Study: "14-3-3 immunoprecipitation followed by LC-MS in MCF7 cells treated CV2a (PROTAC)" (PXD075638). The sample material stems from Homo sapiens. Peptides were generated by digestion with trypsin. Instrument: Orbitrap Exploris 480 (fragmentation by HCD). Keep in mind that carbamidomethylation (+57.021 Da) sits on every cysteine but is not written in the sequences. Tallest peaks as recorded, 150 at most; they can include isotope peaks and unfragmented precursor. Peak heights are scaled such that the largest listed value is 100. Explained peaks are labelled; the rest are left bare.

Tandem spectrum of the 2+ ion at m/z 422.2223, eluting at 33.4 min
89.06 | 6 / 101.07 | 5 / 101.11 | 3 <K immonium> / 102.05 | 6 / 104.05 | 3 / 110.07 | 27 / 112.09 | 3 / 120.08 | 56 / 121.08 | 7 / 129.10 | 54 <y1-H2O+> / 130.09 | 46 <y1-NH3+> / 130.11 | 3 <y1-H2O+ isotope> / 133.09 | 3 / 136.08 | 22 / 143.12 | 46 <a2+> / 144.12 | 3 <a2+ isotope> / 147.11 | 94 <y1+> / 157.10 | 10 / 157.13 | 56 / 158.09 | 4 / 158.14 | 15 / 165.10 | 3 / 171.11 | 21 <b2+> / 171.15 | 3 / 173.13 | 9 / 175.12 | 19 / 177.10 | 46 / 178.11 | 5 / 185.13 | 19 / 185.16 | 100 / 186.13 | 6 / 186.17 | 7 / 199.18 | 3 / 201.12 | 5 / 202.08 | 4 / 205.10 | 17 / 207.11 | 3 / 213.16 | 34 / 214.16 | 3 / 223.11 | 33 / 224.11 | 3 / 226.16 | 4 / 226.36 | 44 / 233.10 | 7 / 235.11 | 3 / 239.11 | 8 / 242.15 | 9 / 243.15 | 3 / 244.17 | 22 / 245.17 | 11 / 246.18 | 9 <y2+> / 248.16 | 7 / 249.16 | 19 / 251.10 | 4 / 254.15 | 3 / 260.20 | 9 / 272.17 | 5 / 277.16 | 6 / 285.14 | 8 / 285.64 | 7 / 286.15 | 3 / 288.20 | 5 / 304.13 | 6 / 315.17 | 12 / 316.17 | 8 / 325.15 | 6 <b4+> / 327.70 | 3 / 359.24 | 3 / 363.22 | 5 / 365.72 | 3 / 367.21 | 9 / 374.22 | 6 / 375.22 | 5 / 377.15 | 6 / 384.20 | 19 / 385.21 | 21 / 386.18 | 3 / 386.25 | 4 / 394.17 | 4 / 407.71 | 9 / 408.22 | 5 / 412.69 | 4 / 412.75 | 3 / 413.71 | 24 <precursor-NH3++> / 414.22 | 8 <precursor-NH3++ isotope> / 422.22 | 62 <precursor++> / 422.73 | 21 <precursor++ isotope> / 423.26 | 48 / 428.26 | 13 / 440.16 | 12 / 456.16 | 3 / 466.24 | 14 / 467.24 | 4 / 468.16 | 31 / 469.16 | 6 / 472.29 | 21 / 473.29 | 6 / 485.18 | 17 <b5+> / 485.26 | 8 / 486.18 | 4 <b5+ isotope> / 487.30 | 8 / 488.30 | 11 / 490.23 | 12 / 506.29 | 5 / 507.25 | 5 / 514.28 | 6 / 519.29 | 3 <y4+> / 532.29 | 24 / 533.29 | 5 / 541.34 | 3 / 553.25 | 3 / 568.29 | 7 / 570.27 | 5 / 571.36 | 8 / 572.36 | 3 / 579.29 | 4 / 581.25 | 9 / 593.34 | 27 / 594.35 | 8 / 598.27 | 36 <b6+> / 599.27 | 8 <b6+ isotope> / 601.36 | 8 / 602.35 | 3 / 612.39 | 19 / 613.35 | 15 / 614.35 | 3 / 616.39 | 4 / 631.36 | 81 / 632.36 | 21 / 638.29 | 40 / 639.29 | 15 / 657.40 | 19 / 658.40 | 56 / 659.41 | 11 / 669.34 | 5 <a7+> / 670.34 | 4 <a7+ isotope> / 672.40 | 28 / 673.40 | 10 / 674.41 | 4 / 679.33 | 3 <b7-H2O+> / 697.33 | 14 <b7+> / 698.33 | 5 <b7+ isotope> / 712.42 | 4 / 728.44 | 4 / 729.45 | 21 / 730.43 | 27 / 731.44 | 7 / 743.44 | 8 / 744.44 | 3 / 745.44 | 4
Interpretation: GLGD(-h2o)CLVK
Posterior probability: 0.90
Modified residues: dehydration on D4; Mass error: -2.3 ppm; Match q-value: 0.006; Residues whose order the peaks leave open: G1-L2, G3-D4